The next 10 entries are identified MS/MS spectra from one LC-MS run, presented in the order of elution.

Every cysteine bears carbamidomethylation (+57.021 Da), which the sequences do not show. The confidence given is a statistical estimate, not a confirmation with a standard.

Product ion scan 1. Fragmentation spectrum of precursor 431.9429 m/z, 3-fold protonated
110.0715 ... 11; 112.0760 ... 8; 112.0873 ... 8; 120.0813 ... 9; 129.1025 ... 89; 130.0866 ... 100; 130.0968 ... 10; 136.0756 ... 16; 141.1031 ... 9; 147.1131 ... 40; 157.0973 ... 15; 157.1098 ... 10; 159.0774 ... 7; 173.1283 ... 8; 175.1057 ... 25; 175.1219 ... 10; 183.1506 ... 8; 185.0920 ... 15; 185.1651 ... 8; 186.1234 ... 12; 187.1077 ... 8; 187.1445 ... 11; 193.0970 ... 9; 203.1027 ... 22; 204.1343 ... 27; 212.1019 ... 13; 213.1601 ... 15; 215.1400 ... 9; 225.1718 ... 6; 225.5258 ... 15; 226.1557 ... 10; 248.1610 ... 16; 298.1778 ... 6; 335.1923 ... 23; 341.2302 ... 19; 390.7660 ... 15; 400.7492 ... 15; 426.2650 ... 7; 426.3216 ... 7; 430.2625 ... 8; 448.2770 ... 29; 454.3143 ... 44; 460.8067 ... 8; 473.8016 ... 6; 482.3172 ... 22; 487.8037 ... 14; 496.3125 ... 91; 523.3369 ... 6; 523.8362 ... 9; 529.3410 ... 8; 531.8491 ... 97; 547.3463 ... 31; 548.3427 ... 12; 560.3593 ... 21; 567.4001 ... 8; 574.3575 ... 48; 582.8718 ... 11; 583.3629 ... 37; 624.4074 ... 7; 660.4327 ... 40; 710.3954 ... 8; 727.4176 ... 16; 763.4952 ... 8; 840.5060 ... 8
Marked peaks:
mz,ion
147.1131,y1
204.1343,y2
727.4176,y7
840.5060,y8
341.2302,b3
454.3143,b4
567.4001,b5
390.7660,b7²⁺
496.3125,b9²⁺
574.3575,b11²⁺
129.1025,y1-H2O
130.0866,y1-NH3
186.1234,y2-H2O
187.1077,y2-NH3
710.3954,y7-NH3
763.4952,b7-NH3
487.8037,b9-NH3²⁺
426.3216,a4
426.2650,p-NH3³⁺
112.0873,Imm-R-NH3
Call: RIALIGRPNVGK
Est. probability: 99%
Molecular formula: C57H104N20O14 | Theoretical neutral mass: 1292.8041 Da | Bonds covered: 7 of 11 | Protein match: GTPase Der (der, A0ABY6I2Y6)

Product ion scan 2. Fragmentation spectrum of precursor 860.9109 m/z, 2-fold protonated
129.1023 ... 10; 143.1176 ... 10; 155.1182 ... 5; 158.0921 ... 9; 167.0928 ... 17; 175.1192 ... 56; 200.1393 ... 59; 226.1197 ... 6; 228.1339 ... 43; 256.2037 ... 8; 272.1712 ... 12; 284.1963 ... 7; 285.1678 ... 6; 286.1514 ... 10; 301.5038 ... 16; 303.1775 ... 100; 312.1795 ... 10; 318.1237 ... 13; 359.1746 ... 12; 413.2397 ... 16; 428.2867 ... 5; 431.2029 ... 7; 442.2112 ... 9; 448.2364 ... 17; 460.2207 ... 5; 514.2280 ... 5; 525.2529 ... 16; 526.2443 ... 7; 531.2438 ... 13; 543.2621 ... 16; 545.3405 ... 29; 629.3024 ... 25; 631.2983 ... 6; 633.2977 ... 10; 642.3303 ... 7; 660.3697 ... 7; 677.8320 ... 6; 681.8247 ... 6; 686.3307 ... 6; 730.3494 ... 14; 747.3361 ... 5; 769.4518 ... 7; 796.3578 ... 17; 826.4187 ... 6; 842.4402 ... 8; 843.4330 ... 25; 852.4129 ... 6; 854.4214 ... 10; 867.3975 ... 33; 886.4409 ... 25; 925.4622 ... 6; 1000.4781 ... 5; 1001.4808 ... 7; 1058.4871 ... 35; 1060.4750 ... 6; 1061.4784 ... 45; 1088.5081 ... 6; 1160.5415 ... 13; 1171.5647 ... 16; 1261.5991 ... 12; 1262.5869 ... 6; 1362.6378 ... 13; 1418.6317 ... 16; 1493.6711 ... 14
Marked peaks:
mz,ion
175.1192,y1
629.3024,y6
730.3494,y7
886.4409,y9
1058.4871,y11
1171.5647,y12
158.0921,y1-NH3
284.1963,internal LIG
Call: TSTM(+15.99)LIGDGVTPGNEGR
Est. probability: 90%
Molecular formula: C69H117N21O28S | Theoretical neutral mass: 1719.8098 Da | Bonds covered: 6 of 16 | Protein match: Alanine--tRNA ligase (alaS, A0ABY6I5S0)

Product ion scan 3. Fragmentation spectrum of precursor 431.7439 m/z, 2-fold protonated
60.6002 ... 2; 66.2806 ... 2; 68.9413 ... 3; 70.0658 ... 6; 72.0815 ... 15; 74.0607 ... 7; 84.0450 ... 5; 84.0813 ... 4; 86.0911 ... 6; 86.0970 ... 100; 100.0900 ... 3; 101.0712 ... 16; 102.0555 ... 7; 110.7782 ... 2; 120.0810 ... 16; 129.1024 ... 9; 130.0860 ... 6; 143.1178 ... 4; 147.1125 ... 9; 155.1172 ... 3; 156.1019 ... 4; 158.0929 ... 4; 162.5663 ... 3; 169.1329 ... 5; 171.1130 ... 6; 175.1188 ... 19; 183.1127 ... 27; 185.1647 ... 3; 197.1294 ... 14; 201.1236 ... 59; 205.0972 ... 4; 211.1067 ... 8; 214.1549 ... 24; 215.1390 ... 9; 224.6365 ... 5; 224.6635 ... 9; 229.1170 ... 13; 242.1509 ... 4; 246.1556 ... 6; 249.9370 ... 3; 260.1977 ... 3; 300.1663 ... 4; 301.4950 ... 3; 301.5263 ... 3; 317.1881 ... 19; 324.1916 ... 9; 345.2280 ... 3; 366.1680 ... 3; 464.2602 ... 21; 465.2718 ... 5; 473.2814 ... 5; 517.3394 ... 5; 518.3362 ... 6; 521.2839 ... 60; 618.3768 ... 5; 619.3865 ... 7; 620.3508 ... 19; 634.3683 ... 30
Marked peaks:
mz,ion
175.1188,y1
246.1556,y2
317.1881,y3
464.2602,y4
521.2839,y5
634.3683,y6
229.1170,b2
158.0929,y1-NH3
300.1663,y3-NH3
211.1067,b2-H2O
324.1916,b3-H2O
102.0555,a1
201.1236,a2
143.1178,internal LG-CO
171.1130,internal LG
205.0972,internal GF
72.0815,Imm-V
84.0450,Imm-E-H2O
86.0970,Imm-L/I
120.0810,Imm-F
Call: EVLGFAAR
Est. probability: 99%
Molecular formula: C39H63N11O11 | Theoretical neutral mass: 861.4709 Da | Bonds covered: 6 of 7

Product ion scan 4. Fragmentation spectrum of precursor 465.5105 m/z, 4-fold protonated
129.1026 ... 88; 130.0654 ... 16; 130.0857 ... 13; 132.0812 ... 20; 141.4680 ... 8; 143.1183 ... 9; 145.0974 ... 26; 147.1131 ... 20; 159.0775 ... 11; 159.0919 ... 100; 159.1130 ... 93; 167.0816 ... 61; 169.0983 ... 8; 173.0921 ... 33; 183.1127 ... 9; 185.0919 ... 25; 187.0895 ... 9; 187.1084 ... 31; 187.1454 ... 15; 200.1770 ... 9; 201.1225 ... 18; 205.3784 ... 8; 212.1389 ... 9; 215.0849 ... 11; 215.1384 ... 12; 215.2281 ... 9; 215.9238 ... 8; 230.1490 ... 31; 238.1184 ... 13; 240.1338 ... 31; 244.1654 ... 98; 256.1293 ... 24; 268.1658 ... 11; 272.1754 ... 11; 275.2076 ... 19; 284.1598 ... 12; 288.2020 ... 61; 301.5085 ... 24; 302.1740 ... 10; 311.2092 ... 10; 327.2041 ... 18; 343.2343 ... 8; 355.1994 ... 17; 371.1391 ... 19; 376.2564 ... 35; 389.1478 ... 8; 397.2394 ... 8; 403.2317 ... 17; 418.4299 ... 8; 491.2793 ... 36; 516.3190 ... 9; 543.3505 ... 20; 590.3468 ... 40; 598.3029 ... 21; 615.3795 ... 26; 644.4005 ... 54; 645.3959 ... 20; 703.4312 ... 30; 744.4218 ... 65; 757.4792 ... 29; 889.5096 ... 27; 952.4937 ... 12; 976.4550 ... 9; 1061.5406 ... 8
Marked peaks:
mz,ion
147.1131,y1
275.2076,y2
376.2564,y3
491.2793,y4
590.3468,y5
703.4312,y6
889.5096,y7
389.1478,b3
129.1026,y1-H2O
130.0857,y1-NH3
371.1391,b3-H2O
598.3029,b5-H2O
952.4937,b9-H2O
238.1184,internal PSA-H2O
256.1293,internal PSA
284.1598,internal VPS
159.0919,Imm-W
Call: EMQKVPSAVWIVDTKK
Est. probability: 99%
Molecular formula: C84H139N21O24S | Theoretical neutral mass: 1858.0023 Da | Bonds covered: 8 of 15 | Protein match: Small ribosomal subunit protein uS2 (rpsB, A0ABY6ICF2)

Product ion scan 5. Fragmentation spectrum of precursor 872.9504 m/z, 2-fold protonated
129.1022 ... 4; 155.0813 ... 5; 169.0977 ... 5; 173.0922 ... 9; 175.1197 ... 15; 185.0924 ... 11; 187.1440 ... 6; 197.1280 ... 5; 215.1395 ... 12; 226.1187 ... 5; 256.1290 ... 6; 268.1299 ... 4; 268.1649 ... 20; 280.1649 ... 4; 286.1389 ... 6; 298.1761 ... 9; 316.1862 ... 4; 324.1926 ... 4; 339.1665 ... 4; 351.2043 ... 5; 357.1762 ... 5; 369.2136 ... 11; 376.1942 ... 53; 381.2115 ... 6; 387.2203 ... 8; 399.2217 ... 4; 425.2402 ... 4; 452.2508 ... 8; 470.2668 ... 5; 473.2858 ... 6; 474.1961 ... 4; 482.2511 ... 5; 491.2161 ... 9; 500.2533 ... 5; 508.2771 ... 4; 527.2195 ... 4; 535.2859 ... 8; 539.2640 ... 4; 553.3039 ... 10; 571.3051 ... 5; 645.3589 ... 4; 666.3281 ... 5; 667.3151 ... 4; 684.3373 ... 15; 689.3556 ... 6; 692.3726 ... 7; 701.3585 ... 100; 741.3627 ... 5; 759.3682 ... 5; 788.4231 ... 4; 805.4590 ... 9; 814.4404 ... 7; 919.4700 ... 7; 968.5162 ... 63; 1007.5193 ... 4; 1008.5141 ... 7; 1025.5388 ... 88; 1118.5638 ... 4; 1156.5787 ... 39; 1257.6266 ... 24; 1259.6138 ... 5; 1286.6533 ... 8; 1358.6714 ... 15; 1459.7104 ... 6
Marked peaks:
mz,ion
175.1197,y1
376.1942,y3
491.2161,y4
701.3585,y6
814.4404,y7
968.5162,y9
1025.5388,y10
1156.5787,y11
1257.6266,y12
1358.6714,y13
1459.7104,y14
173.0922,b2
387.2203,b4
474.1961,y4-NH3
684.3373,y6-NH3
1007.5193,y10-H2O
1008.5141,y10-NH3
155.0813,b2-H2O
268.1649,b3-H2O
369.2136,b4-H2O
571.3051,b6-H2O
759.3682,b8-H2O
187.1440,internal TL-CO
197.1280,internal TL-H2O
215.1395,internal TL
298.1761,internal TLT-H2O
316.1862,internal TLT
Call: ATLTTTMGPGIPLDSNR
Est. probability: 99%
Molecular formula: C73H125N21O26S | Theoretical neutral mass: 1743.8825 Da | Bonds covered: 12 of 16 | Protein match: Large ribosomal subunit protein uL1 (rplA, A0ABY6I9X2)

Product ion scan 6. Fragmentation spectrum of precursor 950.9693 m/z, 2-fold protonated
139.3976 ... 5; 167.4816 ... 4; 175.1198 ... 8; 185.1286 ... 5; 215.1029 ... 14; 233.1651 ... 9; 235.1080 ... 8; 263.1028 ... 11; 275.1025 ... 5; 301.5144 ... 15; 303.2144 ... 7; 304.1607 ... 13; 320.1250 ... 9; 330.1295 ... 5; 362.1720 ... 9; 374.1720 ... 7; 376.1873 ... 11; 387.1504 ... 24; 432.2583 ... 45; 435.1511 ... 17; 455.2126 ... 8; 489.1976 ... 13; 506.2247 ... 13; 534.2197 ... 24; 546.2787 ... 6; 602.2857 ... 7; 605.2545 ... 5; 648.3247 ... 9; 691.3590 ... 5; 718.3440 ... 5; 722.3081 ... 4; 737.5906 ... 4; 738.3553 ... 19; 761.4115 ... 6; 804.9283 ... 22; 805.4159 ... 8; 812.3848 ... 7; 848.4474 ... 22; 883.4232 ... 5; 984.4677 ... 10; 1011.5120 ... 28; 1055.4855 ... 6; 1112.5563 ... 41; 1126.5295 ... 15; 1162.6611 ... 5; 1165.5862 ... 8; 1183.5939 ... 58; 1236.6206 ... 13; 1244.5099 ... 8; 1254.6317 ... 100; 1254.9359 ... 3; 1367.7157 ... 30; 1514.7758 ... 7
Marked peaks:
mz,ion
303.2144,y2
432.2583,y3
648.3247,y5
761.4115,y6
848.4474,y7
1011.5120,y8
1112.5563,y9
1183.5939,y10
1254.6317,y11
1367.7157,y12
1514.7758,y13
387.1504,b4
534.2197,b5
718.3440,b7
1165.5862,y10-H2O
1236.6206,y11-H2O
506.2247,a5
185.1286,internal IA
215.1029,internal DV
235.1080,internal DF-CO
263.1028,internal DF
330.1295,internal DVD
362.1720,internal VDF
376.1873,internal DFI
Call: GDVDFIAATYSITDERK
Est. probability: 99%
Molecular formula: C83H129N21O30 | Theoretical neutral mass: 1899.9214 Da | Bonds covered: 11 of 16

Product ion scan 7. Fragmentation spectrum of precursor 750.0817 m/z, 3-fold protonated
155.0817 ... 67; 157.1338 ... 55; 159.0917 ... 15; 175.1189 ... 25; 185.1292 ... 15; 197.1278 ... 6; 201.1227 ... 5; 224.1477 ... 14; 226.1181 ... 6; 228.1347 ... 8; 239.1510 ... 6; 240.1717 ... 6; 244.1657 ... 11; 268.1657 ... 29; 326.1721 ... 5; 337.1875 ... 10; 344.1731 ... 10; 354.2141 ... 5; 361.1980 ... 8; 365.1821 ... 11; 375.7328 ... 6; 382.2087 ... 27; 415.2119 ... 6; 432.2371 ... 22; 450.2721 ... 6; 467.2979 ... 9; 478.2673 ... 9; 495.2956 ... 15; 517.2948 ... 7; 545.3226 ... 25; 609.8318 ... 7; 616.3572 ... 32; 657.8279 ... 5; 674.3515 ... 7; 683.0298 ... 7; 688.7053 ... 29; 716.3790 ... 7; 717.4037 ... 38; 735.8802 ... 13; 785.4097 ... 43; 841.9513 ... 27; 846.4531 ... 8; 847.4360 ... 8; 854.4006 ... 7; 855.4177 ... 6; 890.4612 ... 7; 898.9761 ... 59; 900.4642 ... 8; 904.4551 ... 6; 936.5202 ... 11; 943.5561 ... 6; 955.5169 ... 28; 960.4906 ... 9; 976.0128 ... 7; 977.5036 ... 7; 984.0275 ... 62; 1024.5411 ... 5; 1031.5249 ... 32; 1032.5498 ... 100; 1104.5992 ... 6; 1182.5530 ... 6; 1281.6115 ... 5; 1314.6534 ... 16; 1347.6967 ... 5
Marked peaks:
mz,ion
175.1189,y1
361.1980,y2
432.2371,y3
545.3226,y4
616.3572,y5
717.4037,y6
846.4531,y7
960.4906,y8
1031.5249,y9
1314.6534,y12
657.8279,y12²⁺
735.8802,y13²⁺
785.4097,y14²⁺
841.9513,y15²⁺
898.9761,y16²⁺
955.5169,y17²⁺
984.0275,y18²⁺
1032.5498,y19²⁺
688.7053,y19³⁺
185.1292,b2
344.1731,y2-NH3
415.2119,y3-NH3
890.4612,y16-NH3²⁺
157.1338,a2
155.0817,internal PG
228.1347,internal LN
268.1657,internal IPG
382.2087,internal PGLN
495.2956,internal PGLNI
159.0917,Imm-W
Call: AIPGLNIVRPADANETAIAWR
Est. probability: 99%
Molecular formula: C100H162N30O29 | Theoretical neutral mass: 2247.2124 Da | Bonds covered: 17 of 20 | Protein match: Transketolase (tkt, A0ABY6I696)

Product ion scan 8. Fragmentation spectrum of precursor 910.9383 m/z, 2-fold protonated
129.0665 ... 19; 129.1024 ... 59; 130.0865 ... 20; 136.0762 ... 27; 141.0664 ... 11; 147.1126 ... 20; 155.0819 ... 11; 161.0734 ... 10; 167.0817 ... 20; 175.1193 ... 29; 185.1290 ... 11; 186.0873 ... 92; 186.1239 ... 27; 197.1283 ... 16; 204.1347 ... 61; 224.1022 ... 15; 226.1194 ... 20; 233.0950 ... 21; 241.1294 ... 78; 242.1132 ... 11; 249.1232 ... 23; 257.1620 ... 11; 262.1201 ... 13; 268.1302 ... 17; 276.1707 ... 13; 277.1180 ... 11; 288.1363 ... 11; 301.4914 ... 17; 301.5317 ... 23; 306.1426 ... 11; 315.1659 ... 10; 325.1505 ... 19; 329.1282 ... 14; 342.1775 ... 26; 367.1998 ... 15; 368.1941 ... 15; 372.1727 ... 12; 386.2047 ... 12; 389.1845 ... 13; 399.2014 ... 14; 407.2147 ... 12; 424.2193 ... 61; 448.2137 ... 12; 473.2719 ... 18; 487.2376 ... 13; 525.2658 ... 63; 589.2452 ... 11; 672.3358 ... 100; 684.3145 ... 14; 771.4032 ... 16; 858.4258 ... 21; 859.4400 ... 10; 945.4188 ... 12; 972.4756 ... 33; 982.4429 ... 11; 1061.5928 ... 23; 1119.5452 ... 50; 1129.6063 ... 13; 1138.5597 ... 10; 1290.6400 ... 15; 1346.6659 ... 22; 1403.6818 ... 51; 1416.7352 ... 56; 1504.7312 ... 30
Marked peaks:
mz,ion
147.1126,y1
204.1347,y2
367.1998,y3
424.2193,y4
525.2658,y5
672.3358,y6
771.4032,y7
858.4258,y8
972.4756,y9
1119.5452,y10
1346.6659,y13
1403.6818,y14
1504.7312,y15
129.0665,b2
186.0873,b3
589.2452,b8
129.1024,y1-H2O
130.0865,y1-NH3
186.1239,y2-H2O
684.3145,b9-H2O
945.4188,b11-H2O
233.0950,internal MT
249.1232,internal FT
262.1201,internal FN
288.1363,internal FTG-H2O
306.1426,internal FTG
136.0762,Imm-Y
Call: GAGMTGGGLFNSVFTGYGK
Est. probability: 99%
Molecular formula: C81H121N21O25S | Theoretical neutral mass: 1819.8563 Da | Bonds covered: 16 of 18

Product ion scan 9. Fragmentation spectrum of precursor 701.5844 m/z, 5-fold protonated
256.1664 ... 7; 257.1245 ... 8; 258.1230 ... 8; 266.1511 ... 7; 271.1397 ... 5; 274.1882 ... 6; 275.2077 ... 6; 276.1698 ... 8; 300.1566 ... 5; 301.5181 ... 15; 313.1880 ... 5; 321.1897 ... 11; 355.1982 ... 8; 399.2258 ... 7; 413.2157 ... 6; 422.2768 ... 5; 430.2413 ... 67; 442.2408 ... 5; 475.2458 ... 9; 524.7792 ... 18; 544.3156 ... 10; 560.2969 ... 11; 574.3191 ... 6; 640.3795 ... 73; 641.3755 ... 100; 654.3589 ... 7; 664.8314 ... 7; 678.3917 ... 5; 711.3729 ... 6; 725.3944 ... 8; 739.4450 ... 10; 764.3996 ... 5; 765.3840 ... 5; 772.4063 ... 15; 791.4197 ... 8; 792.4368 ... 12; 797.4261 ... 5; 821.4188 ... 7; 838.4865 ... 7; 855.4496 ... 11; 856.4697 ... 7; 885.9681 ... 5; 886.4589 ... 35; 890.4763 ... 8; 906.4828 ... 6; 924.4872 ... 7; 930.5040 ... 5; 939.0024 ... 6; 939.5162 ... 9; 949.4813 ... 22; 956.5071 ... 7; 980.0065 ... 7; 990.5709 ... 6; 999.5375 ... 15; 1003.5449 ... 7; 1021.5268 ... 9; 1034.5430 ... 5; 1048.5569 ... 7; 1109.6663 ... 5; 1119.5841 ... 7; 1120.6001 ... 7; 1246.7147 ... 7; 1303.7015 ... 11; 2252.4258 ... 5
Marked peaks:
mz,ion
276.1698,y2
430.2413,y4
640.3795,y6
739.4450,y7
1109.6663,y11
1246.7147,y12
256.1664,b3
764.3996,b9
821.4188,b10
949.4813,b11
475.2458,b11²⁺
1048.5569,b12
524.7792,b12²⁺
1119.5841,b13
560.2969,b13²⁺
1303.7015,b15
413.2157,y4-NH3
885.9681,y17-NH3²⁺
999.5375,y19-NH3²⁺
574.3191,b7-H2O
1120.6001,b23-H2O²⁺
257.1245,internal QQ
258.1230,internal AW
442.2408,internal ALAW
Call: IAAAHGATAGQVALAWVQQQADVHGLTVVPIPGTR
Est. probability: 90%
Molecular formula: C156H251N47O45 | Theoretical neutral mass: 3502.8797 Da | Bonds covered: 13 of 34

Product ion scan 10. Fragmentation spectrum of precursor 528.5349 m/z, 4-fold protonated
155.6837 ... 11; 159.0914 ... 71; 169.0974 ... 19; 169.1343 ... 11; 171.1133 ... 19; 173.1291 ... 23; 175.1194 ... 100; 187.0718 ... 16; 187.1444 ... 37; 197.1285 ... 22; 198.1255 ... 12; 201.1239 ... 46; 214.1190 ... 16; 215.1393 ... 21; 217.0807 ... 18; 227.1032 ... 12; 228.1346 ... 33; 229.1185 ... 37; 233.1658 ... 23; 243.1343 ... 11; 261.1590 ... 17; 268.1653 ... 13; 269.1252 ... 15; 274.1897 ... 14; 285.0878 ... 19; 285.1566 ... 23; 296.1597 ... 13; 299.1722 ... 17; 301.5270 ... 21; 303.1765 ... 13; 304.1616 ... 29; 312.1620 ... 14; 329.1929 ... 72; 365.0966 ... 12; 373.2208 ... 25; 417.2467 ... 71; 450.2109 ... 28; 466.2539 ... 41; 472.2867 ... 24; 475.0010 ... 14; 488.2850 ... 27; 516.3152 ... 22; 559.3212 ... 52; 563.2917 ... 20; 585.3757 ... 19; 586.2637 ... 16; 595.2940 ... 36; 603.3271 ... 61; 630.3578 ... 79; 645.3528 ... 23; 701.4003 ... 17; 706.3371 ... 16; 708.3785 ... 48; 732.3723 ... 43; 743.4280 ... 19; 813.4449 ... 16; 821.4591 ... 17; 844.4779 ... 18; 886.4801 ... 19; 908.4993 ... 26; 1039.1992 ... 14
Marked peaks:
mz,ion
175.1194,y1
329.1929,y3
466.2539,y4
595.2940,y5
708.3785,y6
821.4591,y7
908.4993,y8
261.1590,b2
312.1620,y3-NH3
233.1658,a2
214.1190,internal GGV
Call: LFTLGESLGGVESLIEHPGR
Est. probability: 90%
Molecular formula: C94H151N25O30 | Theoretical neutral mass: 2110.1059 Da | Bonds covered: 8 of 19 | Protein match: Cystathionine gamma-synthase (OGH68_23175, A0ABY6ID04)
Likely also present: VQAVGPWTLAAALER [z=3] - b2 228.1346, b3 299.1722, y2 304.1616, y3 417.2467, y4 488.2850, y5 559.3212, y6 630.3578

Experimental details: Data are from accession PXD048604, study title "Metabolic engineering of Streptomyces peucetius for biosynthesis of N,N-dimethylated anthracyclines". Species: Streptomyces peucetius subsp. caesius. Cleavage enzyme: trypsin. The measurements used Q Exactive HF as the mass spectrometer and HCD for fragmentation.